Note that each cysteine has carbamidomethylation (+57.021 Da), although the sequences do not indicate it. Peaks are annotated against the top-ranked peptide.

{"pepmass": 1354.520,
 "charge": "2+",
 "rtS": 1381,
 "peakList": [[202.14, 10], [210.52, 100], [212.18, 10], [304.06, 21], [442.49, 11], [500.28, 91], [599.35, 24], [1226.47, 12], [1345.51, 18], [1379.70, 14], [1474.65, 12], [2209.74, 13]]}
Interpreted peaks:
500.28 y5+
599.35 y6+
1345.51 precursor-H2O++
Peptide candidates:
* DEDEEDEEDKEEDEEEDVPGQAK (prob. 60%)

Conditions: Digest: trypsin. Run on Q Exactive HF.